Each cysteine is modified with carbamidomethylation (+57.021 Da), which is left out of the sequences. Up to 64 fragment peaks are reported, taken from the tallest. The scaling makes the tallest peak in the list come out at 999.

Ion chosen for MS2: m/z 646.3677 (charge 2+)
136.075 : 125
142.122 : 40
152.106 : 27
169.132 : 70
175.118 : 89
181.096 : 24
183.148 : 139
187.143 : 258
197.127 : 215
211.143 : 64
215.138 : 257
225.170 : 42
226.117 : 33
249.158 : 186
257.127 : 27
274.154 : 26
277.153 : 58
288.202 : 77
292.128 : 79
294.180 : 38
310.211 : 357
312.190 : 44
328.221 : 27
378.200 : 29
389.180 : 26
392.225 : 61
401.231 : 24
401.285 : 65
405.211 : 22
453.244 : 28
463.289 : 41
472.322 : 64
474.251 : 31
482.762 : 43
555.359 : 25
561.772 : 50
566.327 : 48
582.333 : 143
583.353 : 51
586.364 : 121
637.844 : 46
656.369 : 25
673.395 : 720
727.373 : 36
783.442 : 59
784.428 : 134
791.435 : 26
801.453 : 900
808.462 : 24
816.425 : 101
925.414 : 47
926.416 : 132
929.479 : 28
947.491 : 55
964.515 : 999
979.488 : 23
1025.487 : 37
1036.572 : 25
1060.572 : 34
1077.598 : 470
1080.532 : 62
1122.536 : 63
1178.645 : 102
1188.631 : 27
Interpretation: LTLYQSNAILR, 99%
PTMs: none
Molecular formula: C58H98N16O17
Monoisotopic mass: 1290.7296 Da
Precursor neutral mass: 1290.721 Da
Fragment matches:
136.075 : 125 "Y immonium"
142.122 : 40 "none"
152.106 : 27 "none"
169.132 : 70 "none"
175.118 : 89 "y1"
181.096 : 24 "none"
183.148 : 139 "none"
187.143 : 258 "a2"
197.127 : 215 "b2-H2O"
211.143 : 64 "none"
215.138 : 257 "b2"
225.170 : 42 "none"
226.117 : 33 "none"
249.158 : 186 "int. LY-CO"
257.127 : 27 "none"
274.154 : 26 "none"
277.153 : 58 "int. LY"
288.202 : 77 "y2"
292.128 : 79 "int. YQ"
294.180 : 38 "none"
310.211 : 357 "b3-H2O"
312.190 : 44 "none"
328.221 : 27 "b3"
378.200 : 29 "int. TLY"
389.180 : 26 "none"
392.225 : 61 "y7-H2O^2"
401.231 : 24 "y7^2"
401.285 : 65 "y3"
405.211 : 22 "int. LYQ"
453.244 : 28 "none"
463.289 : 41 "none"
472.322 : 64 "y4"
474.251 : 31 "y8-NH3^2"
482.762 : 43 "y8^2"
555.359 : 25 "none"
561.772 : 50 "none"
566.327 : 48 "none"
582.333 : 143 "none"
583.353 : 51 "none"
586.364 : 121 "y5"
637.844 : 46 "none"
656.369 : 25 "y6-NH3"
673.395 : 720 "y6"
727.373 : 36 "none"
783.442 : 59 "y7-H2O"
784.428 : 134 "y7-NH3"
791.435 : 26 "none"
801.453 : 900 "y7"
808.462 : 24 "none"
816.425 : 101 "none"
925.414 : 47 "none"
926.416 : 132 "none"
929.479 : 28 "none"
947.491 : 55 "y8-NH3"
964.515 : 999 "y8"
979.488 : 23 "none"
1025.487 : 37 "none"
1036.572 : 25 "none"
1060.572 : 34 "y9-NH3"
1077.598 : 470 "y9"
1080.532 : 62 "none"
1122.536 : 63 "none"
1178.645 : 102 "y10"
1188.631 : 27 "none"

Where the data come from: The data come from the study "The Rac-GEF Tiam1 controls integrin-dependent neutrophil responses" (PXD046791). Organism(s): Mus musculus. GST-Rac1-G15A pull-down on glutathione beads from fMLP-treated neutrophils; short SDS-PAGE, in-gel trypsin digestion, high-pH reversed-phase fractionation into four fractions (Oasis HLB tips); nanoLC-MS/MS on Orbitrap with FAIMS-Pro. Enzymatic digestion was performed using trypsin. Fragmentation was carried out by HCD, with Orbitrap Fusion Lumos as the instrument.